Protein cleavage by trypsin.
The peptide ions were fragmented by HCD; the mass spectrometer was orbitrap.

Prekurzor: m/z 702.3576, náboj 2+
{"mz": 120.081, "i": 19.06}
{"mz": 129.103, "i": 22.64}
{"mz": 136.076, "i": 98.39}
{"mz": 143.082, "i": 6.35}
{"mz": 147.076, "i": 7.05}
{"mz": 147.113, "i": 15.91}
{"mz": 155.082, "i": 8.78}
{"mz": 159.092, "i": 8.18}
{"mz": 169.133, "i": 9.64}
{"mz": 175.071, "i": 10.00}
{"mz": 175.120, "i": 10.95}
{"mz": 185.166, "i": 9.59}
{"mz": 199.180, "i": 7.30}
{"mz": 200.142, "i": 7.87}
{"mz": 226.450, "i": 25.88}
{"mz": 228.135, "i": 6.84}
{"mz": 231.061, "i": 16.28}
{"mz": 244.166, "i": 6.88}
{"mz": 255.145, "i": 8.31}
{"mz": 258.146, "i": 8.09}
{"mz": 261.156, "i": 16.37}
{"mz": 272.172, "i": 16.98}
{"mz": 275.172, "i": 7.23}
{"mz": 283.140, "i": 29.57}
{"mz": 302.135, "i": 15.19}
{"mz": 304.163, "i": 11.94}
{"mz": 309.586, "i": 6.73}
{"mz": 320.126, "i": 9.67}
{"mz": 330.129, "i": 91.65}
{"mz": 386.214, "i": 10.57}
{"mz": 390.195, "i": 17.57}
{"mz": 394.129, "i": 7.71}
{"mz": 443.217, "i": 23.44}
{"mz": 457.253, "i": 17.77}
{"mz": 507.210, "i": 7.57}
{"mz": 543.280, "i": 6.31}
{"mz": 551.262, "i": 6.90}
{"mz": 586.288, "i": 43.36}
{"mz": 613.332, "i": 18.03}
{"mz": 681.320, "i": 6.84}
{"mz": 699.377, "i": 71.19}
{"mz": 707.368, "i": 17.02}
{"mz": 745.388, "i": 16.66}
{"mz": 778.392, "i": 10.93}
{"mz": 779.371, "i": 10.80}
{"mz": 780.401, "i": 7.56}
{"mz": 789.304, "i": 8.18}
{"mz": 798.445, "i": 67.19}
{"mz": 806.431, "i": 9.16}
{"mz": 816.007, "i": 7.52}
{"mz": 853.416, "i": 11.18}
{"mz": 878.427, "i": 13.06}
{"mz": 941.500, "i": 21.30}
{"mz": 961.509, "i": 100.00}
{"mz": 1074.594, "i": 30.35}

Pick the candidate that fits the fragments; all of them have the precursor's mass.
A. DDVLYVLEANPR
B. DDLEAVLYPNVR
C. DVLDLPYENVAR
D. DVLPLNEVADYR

(A)
Matched b and y ions stand at 12 for A, 2 for B, 3 for C and 1 for D.

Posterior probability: 90%
Fragment ions:
ion	m/z
y1	175.120
y2	272.172
y3	386.214
y4	457.253
y5	586.288
y6	699.377
y7	798.445
y8	961.509
y9	1074.594
b2	231.061
b3	330.129
b4	443.217
y2-NH3	255.145
a3	302.135
ANP internal	283.140
Imm-Y	136.076